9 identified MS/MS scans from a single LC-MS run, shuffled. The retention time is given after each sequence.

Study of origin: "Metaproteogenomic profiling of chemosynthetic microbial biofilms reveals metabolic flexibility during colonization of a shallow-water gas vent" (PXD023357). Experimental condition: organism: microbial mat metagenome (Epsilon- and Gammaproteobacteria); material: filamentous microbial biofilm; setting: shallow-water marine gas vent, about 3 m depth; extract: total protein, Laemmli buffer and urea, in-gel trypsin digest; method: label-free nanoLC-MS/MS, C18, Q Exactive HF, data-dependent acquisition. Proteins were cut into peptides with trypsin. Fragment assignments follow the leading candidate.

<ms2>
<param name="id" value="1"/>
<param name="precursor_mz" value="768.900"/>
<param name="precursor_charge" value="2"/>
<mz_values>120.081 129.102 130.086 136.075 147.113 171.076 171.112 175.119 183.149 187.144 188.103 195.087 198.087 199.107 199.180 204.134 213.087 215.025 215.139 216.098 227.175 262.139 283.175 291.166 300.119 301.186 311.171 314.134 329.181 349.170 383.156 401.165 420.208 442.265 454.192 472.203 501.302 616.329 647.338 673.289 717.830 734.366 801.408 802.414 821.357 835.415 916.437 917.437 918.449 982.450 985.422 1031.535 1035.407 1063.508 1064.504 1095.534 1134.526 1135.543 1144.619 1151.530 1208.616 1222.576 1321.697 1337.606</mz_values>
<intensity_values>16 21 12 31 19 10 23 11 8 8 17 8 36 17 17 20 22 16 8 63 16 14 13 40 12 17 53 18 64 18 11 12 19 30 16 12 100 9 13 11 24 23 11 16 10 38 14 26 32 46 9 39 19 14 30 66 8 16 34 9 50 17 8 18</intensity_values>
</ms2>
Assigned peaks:
- 147.11: y1+
- 262.14: y2+
- 349.17: y3+
- 420.21: y4+
- 647.34: y6+
- 734.37: y7+
- 835.42: y8+
- 982.45: y9+
- 1095.53: y10+
- 1208.62: y11+
- 1321.70: y12+
- 216.10: b2+
- 329.18: b3+
- 442.27: b4+
- 129.10: y1-H2O+
- 130.09: y1-NH3+
- 918.45: y9-CH4SO+
- 1031.54: y10-CH4SO+
- 1144.62: y11-CH4SO+
- 198.09: b2-H2O+
- 311.17: b3-H2O+
- 188.10: a2+
- 301.19: a3+
- 187.14: int(TI-CO)
- 199.18: int(II-CO)
- 215.14: int(TI)
- 227.18: int(II)
Match: NTIIIM[+15.9949]TSNIASDK
Probability correct: 99%
Alternatives: none
Eluted at 88.3 min

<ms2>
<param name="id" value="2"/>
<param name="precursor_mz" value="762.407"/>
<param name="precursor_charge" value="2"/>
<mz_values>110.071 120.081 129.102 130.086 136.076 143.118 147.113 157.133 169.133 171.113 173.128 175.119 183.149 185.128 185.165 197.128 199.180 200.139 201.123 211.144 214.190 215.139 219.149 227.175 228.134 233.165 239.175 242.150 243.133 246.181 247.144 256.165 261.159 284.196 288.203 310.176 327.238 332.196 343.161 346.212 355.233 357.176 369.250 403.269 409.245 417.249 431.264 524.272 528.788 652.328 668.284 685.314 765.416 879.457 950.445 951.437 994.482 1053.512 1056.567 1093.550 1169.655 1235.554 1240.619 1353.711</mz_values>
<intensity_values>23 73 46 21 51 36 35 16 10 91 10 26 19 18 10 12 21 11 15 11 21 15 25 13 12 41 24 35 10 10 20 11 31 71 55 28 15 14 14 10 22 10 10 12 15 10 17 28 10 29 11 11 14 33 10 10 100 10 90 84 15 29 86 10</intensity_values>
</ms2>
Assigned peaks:
- 147.11: y1+
- 310.18: y2+
- 409.25: y3+
- 524.27: y4+
- 652.33: y5+
- 765.42: y6+
- 879.46: y7+
- 994.48: y8+
- 1093.55: y9+
- 1240.62: y10+
- 1353.71: y11+
- 171.11: b2+
- 284.20: b3+
- 431.26: b4+
- 129.10: y1-H2O+
- 130.09: y1-NH3+
- 143.12: a2+
- 403.27: a4+
- 157.13: int(AI-CO)
- 185.13: int(AI)
- 200.14: int(NL-CO)
- 219.15: int(FV-CO)
- 228.13: int(NL)
- 233.17: int(IF-CO)
- 242.15: int(LQ)
- 247.14: int(FV)
- 261.16: int(IF)
- 332.20: int(AIF)
- 343.16: int(DNL)
- 357.18: int(LQD)
- 120.08: immonium F
- 136.08: immonium Y
Match: VAIFVDNLQDVYK
Probability correct: 99%
Alternatives: none
Eluted at 133.8 min

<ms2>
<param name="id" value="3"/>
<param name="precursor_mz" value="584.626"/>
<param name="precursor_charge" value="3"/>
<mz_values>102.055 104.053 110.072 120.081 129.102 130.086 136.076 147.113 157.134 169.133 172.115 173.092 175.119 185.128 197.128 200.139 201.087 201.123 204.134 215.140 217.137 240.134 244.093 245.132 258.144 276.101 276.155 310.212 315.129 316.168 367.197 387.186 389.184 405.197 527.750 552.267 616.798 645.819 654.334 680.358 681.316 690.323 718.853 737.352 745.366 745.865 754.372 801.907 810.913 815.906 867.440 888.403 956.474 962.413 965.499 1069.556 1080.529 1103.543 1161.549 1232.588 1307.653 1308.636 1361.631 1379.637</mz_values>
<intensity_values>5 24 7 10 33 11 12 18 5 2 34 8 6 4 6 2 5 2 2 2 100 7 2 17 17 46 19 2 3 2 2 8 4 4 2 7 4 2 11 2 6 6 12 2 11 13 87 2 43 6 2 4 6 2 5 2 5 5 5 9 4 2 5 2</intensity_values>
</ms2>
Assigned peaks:
- 147.11: y1+
- 276.16: y2+
- 405.20: y3+
- 552.27: y4+
- 680.36: y5+
- 965.50: y7+
- 1080.53: y8+
- 1307.65: y10+
- 654.33: y10++
- 718.85: y11++
- 754.37: y12++
- 810.91: y13++
- 245.13: b2+
- 316.17: b3+
- 129.10: y1-H2O+
- 130.09: y1-NH3+
- 258.14: y2-H2O+
- 387.19: y3-H2O+
- 645.82: y10-NH3++
- 745.37: y12-H2O++
- 745.87: y12-NH3++
- 801.91: y13-H2O++
- 527.75: b9-H2O++
- 217.14: a2+
- 157.13: int(LA-CO)
- 173.09: int(AE-CO)
- 185.13: int(LA)
- 201.09: int(AE)
- 244.09: int(EN)
- 315.13: int(AEN)
- 102.06: immonium E
- 104.05: immonium M
- 120.08: immonium F
Match: MLAENIDREKFEEK
Probability correct: 99%
Alternatives: none
Eluted at 63.7 min

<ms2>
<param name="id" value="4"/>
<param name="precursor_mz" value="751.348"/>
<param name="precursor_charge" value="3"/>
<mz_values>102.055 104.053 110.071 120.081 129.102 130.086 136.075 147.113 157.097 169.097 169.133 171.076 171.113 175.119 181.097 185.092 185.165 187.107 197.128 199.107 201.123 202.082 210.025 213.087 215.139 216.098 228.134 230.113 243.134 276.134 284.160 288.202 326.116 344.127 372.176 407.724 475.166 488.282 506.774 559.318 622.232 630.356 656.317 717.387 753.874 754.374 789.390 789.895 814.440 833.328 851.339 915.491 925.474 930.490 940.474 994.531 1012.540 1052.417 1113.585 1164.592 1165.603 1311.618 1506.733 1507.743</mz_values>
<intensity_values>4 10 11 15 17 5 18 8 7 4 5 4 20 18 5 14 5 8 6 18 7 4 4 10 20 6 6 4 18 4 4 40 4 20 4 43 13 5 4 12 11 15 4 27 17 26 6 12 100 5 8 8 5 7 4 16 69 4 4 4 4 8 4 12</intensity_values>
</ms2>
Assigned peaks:
- 175.12: y1+
- 288.20: y2+
- 488.28: y4+
- 559.32: y5+
- 630.36: y6+
- 717.39: y7+
- 814.44: y8+
- 407.72: y8++
- 915.49: y9+
- 1012.54: y10+
- 506.77: y10++
- 1113.59: y11+
- 213.09: b2+
- 344.13: b3+
- 994.53: y10-H2O+
- 326.12: b3-H2O+
- 185.09: a2+
- 171.11: int(TP-CO)
- 181.10: int(TP-H2O)
- 199.11: int(TP)
- 202.08: int(NS)
- 215.14: int(EI-CO)
- 216.10: int(TN)
- 230.11: int(QT)
- 243.13: int(EI)
- 276.13: int(FQ)
- 102.06: immonium E
- 104.05: immonium M
- 120.08: immonium F
Match: DPMM[+15.9949]FQTNSATPTPSAAAEIR
Probability correct: 98%
Alternatives: none
Eluted at 119.3 min

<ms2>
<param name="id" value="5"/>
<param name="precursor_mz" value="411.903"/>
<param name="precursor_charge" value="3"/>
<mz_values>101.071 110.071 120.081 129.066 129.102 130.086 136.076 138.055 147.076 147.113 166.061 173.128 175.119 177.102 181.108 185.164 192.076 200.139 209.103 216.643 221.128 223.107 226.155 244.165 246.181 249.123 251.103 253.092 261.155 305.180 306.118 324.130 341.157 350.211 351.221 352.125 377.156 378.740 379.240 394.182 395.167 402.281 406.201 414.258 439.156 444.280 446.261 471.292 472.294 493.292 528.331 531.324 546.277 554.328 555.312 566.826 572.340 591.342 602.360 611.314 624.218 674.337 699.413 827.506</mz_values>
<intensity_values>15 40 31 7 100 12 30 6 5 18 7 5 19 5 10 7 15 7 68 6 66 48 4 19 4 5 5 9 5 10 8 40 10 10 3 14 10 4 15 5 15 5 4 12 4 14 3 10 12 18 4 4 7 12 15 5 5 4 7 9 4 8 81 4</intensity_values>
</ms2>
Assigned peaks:
- 175.12: y1+
- 402.28: y3+
- 531.32: y4+
- 602.36: y5+
- 699.41: y6+
- 350.21: y6++
- 827.51: y7+
- 414.26: y7++
- 493.29: y9++
- 566.83: y10++
- 249.12: b2+
- 221.13: a2+
- 120.08: immonium F
Match: TFSAKPAEVKR
Probability correct: 99%
Alternatives: none
Eluted at 37.6 min

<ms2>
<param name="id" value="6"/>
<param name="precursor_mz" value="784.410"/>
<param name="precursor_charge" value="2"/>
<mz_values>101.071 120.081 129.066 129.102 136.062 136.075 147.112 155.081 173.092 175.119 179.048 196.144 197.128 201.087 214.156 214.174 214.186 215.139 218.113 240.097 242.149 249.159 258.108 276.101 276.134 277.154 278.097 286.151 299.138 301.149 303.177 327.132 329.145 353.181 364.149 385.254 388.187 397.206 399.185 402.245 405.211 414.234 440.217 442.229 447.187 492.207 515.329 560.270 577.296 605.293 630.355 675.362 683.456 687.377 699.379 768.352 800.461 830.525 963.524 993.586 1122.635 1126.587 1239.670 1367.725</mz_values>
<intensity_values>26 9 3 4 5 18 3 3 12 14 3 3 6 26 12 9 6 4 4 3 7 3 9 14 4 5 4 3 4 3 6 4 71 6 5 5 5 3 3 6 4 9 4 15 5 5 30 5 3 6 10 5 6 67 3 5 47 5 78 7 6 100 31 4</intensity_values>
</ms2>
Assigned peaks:
- 175.12: y1+
- 303.18: y2+
- 402.25: y3+
- 515.33: y4+
- 630.36: y5+
- 687.38: y6+
- 800.46: y7+
- 963.52: y8+
- 1126.59: y9+
- 1239.67: y10+
- 1367.73: y11+
- 201.09: b2+
- 329.15: b3+
- 442.23: b4+
- 605.29: b5+
- 768.35: b6+
- 286.15: y2-NH3+
- 675.36: y11-H2O++
- 173.09: a2+
- 301.15: a3+
- 414.23: a4+
- 577.30: a5+
- 214.16: int(QI-CO)
- 240.10: int(EQ-H2O)
- 242.15: int(QI)
- 249.16: int(IY-CO)
- 258.11: int(EQ)
- 277.15: int(IY)
- 299.14: int(YY-CO)
- 327.13: int(YY)
- 405.21: int(QIY)
- 440.22: int(IYY)
- 101.07: immonium Q
- 136.08: immonium Y
Match: AEQIYYIGDLVQR
Probability correct: 99%
Alternatives: none
Eluted at 130.5 min

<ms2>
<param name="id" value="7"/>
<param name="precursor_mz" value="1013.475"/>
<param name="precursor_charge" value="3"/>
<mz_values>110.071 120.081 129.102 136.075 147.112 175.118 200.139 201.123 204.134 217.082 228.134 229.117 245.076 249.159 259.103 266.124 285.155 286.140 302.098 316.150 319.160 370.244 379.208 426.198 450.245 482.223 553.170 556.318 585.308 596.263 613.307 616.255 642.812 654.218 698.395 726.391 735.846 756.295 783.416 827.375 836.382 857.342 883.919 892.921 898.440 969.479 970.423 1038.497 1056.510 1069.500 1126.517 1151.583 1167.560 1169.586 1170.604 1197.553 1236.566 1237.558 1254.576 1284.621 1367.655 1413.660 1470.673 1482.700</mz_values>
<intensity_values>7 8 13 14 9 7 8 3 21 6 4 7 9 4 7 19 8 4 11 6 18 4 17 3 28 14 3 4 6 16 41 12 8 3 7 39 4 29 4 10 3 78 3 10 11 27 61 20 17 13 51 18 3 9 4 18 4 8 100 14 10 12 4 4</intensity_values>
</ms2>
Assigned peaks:
- 147.11: y1+
- 204.13: y2+
- 319.16: y3+
- 482.22: y4+
- 596.26: y5+
- 756.30: y6+
- 857.34: y7+
- 970.42: y8+
- 1069.50: y9+
- 1126.52: y10+
- 1197.55: y11+
- 1254.58: y12+
- 1367.66: y13+
- 266.12: b3+
- 379.21: b4+
- 450.25: b5+
- 613.31: b6+
- 726.39: b7+
- 783.42: b8+
- 898.44: b9+
- 969.48: b10+
- 1056.51: b11+
- 1169.59: b12+
- 1284.62: b13+
- 642.81: b13++
- 1413.66: b14+
- 1470.67: b15+
- 735.85: b15++
- 836.38: b17++
- 892.92: b18++
- 129.10: y1-H2O+
- 1236.57: y12-H2O+
- 1237.56: y12-NH3+
- 1038.50: b11-H2O+
- 1151.58: b12-H2O+
- 827.38: b17-H2O++
- 883.92: b18-H2O++
- 698.40: a7+
- 200.14: int(NI-CO)
- 201.12: int(SI)
- 217.08: int(DE-CO)
- 228.13: int(NI)
- 229.12: int(ID)
- 245.08: int(DE)
- 259.10: int(GSN)
- 285.16: int(NIG)
- 286.14: int(IGD)
- 302.10: int(DEG)
- 316.15: int(SID)
- 553.17: int(C[+57.0215]NYD)
- 110.07: immonium H
- 136.08: immonium Y
Match: AGHLAYIGDASIDEGSNIGAGVITC[+57.0215]NYDGK
Probability correct: 99%
Alternatives: none
Eluted at 126.6 min

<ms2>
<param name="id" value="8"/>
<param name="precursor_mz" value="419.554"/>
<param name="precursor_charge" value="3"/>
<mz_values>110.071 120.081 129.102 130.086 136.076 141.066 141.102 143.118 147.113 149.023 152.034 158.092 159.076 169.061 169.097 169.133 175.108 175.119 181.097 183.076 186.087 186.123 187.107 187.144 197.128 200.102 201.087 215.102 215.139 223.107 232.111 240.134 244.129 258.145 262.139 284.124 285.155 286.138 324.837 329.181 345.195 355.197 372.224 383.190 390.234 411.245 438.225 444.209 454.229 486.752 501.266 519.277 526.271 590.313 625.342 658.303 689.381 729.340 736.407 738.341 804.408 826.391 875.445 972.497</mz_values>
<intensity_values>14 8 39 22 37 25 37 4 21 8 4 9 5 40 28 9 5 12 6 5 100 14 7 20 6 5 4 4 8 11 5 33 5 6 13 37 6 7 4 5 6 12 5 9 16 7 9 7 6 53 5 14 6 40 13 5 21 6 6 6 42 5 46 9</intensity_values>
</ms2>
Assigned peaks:
- 147.11: y1+
- 262.14: y2+
- 390.23: y3+
- 519.28: y4+
- 590.31: y5+
- 689.38: y6+
- 345.20: y6++
- 804.41: y7+
- 875.45: y8+
- 438.23: y8++
- 972.50: y9+
- 486.75: y9++
- 324.84: y9+++
- 186.09: b2+
- 285.16: b3+
- 129.10: y1-H2O+
- 130.09: y1-NH3+
- 244.13: y2-H2O+
- 372.22: y3-H2O+
- 187.11: y3-NH3++
- 501.27: y4-H2O+
- 169.06: b2-NH3+
- 158.09: a2+
- 141.10: int(PA-CO)
- 169.10: int(PA)
- 169.13: int(VP-CO)
- 183.08: int(AE-H2O)
- 197.13: int(VP)
- 201.09: int(AE)
- 215.10: int(DV)
- 240.13: int(EK-H2O)
- 258.15: int(EK)
- 284.12: int(PAD)
- 286.14: int(ADV)
- 329.18: int(AEK)
- 383.19: int(VPAD)
- 444.21: int(AEKD)
- 454.23: int(PADVA)
Match: ANVPADVAEKDK
Probability correct: 99%
Alternatives: none
Eluted at 40.0 min

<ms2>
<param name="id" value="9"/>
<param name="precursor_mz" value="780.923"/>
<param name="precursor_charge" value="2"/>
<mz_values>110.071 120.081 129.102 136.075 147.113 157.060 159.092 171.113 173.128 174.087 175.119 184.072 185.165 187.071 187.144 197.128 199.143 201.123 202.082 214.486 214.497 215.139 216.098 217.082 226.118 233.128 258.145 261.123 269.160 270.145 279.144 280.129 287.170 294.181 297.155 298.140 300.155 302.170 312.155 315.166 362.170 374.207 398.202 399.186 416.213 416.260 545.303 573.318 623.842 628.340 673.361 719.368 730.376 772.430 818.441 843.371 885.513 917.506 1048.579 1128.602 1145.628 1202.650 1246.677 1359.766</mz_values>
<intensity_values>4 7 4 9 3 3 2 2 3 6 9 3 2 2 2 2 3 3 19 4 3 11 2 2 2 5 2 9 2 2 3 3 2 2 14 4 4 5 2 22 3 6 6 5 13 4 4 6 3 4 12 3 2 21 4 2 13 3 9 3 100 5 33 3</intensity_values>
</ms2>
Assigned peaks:
- 175.12: y1+
- 416.26: y3+
- 545.30: y4+
- 673.36: y5+
- 772.43: y6+
- 885.51: y7+
- 1048.58: y8+
- 1145.63: y9+
- 573.32: y9++
- 1246.68: y10+
- 623.84: y10++
- 1359.77: y11+
- 202.08: b2+
- 315.17: b3+
- 416.21: b4+
- 1128.60: y9-NH3+
- 184.07: b2-H2O+
- 297.16: b3-H2O+
- 298.14: b3-NH3+
- 398.20: b4-H2O+
- 399.19: b4-NH3+
- 174.09: a2+
- 287.17: a3+
- 173.13: int(SI-CO)
- 187.14: int(IT-CO)
- 197.13: int(IT-H2O)
- 201.12: int(SI)
- 215.14: int(IT)
- 233.13: int(PY-CO)
- 261.12: int(PY)
- 302.17: int(SIT)
- 362.17: int(TPY)
- 374.21: int(PYI)
- 730.38: int(PYIVQE)
- 136.08: immonium Y
Match: NSITPYIVQEIQR
Probability correct: 99%
Alternatives: none
Eluted at 127.3 min